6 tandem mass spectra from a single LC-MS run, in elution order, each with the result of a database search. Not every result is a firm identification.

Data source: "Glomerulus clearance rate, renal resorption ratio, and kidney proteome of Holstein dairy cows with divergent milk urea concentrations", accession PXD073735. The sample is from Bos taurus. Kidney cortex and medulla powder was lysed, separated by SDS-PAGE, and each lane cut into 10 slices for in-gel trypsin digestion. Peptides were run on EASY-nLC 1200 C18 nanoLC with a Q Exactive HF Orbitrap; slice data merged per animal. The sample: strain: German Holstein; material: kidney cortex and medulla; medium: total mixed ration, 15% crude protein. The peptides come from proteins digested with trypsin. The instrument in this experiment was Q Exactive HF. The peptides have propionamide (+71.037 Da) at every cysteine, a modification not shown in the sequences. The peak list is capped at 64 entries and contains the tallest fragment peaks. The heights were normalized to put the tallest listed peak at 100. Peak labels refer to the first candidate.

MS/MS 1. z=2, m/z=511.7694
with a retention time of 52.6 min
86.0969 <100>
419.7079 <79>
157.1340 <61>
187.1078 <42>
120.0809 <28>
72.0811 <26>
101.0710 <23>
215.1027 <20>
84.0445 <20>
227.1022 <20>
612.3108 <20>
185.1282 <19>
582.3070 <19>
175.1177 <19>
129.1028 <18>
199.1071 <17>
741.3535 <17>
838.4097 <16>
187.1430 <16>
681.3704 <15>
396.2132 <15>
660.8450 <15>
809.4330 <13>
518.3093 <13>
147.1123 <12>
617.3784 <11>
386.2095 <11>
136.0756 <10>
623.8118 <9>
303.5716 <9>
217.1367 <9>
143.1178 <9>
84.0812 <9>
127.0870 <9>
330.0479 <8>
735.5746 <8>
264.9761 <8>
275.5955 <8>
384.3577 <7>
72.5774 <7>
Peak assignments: 147.11 is y1, 612.31 is y5, 741.35 is y6, 838.41 is y7, 419.71 is y7 2+, 185.13 is b2, 129.10 is y1-H2O, 187.11 is y2-NH3, 157.13 is a2, 199.11 is PE-CO internal, 227.10 is PE internal, 84.04 is E-H2O immonium, 84.08 is K-NH3 immonium, 86.10 is L/I immonium, 120.08 is F immonium
Rank 1: ALPEFFNGK, 70% or other, 30%

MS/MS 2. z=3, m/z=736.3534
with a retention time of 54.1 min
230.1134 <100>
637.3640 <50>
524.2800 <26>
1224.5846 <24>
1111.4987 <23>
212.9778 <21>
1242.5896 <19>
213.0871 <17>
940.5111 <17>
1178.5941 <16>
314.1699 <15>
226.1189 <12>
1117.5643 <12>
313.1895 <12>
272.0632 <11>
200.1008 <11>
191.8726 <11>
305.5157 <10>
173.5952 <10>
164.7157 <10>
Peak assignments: none made
Rank 1: no confident match

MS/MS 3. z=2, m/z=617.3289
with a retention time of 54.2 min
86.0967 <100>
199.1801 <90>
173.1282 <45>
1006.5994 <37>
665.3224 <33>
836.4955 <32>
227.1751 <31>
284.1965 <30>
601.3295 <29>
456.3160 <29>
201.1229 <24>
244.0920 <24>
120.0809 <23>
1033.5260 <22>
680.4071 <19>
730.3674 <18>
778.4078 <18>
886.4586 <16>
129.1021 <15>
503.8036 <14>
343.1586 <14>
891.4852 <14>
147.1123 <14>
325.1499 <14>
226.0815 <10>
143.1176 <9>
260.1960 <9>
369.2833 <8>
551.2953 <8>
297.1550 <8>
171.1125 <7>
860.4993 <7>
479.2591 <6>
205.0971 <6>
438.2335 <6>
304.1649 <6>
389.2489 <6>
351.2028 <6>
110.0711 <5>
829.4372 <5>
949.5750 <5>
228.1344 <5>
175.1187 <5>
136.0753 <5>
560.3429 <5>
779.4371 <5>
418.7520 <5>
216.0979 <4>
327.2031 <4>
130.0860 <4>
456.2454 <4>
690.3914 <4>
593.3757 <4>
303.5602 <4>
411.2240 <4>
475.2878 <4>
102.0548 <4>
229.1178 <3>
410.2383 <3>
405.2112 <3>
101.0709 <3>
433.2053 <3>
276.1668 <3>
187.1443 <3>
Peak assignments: none made
Rank 1: unassigned
A peptide near this m/z would explain some peaks: TVFGVEPDLTR, 2+, precursor 617.33. Ions: 175.12 is y1, 201.12 is b2, 276.17 is y2, 389.25 is y3, 405.21 is b4, 601.33 is y5, 829.44 is y7, 886.46 is y8, 1033.53 is y9

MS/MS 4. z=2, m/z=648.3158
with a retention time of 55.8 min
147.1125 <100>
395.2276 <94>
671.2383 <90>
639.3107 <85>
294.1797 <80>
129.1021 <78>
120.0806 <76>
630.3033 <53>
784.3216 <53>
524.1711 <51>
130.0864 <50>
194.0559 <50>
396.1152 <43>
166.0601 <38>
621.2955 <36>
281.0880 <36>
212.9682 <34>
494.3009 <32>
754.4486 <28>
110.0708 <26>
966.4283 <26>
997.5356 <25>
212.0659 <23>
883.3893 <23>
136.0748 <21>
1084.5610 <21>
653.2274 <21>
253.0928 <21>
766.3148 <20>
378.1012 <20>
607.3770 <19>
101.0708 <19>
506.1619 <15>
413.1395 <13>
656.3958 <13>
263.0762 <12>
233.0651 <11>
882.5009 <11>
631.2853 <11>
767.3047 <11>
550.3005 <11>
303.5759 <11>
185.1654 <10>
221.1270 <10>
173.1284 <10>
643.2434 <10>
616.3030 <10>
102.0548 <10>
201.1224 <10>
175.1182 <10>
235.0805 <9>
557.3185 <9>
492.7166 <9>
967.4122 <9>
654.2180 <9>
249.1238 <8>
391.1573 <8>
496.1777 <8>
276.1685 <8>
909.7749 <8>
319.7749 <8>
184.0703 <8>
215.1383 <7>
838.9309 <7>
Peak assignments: none made
Rank 1: none found

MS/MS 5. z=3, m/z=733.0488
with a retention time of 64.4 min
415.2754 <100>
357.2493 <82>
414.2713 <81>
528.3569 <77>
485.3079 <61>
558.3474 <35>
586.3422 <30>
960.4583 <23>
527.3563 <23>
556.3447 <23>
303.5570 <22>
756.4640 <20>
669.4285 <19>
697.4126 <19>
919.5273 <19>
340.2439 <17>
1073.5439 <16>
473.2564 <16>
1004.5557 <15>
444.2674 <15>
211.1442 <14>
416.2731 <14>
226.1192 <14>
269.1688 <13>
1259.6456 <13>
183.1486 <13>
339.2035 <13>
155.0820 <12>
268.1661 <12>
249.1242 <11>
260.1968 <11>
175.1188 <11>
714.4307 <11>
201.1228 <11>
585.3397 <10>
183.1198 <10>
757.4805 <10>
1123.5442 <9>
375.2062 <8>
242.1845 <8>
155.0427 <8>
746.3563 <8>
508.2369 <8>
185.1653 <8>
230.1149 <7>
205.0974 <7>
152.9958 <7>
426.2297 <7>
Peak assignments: none made
Rank 1: none found

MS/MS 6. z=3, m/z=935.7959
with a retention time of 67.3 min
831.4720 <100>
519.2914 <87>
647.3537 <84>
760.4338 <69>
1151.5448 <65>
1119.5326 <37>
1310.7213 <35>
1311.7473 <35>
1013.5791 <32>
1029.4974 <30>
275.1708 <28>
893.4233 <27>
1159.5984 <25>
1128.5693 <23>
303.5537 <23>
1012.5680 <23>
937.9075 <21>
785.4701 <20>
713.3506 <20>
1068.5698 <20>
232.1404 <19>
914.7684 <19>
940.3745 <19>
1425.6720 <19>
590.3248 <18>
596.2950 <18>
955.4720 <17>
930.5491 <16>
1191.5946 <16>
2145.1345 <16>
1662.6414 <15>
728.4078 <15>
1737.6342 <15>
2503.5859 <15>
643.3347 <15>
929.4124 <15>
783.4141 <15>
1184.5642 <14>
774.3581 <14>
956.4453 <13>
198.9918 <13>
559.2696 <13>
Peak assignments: none made
Rank 1: unknown